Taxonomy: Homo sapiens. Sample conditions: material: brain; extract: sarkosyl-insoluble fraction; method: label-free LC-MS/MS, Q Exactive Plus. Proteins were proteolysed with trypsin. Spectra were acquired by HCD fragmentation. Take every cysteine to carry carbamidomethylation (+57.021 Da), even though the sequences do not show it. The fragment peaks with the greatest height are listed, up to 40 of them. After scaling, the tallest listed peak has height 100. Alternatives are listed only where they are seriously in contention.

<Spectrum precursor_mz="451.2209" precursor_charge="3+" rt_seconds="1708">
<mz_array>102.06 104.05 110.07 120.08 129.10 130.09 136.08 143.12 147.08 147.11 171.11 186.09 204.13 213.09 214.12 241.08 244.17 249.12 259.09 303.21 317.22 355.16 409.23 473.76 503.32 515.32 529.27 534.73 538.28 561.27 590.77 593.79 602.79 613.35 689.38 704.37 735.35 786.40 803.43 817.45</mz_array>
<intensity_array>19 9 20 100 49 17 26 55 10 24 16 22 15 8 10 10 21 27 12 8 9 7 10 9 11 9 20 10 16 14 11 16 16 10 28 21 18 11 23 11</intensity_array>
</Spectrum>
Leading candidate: FEEELGSRQEK
Reliability: 99%
Monoisotopic mass: 1350.6416 Da | Mass error: -0.5 ppm | Bond coverage: 6 of 10 | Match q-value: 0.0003 | Protein: Ribonuclease 3 (DROSHA, Q9NRR4) | Organism: Homo sapiens
Peak assignments: {"102.06": "immonium E", "120.08": "immonium F", "129.10": "y1-H2O", "130.09": "y1-NH3", "147.11": "y1", "249.12": "a2", "409.23": "y7++", "473.76": "y8++", "529.27": "y9-H2O++", "538.28": "y9++", "593.79": "y10-H2O++", "602.79": "y10++", "704.37": "y6", "817.45": "y7"}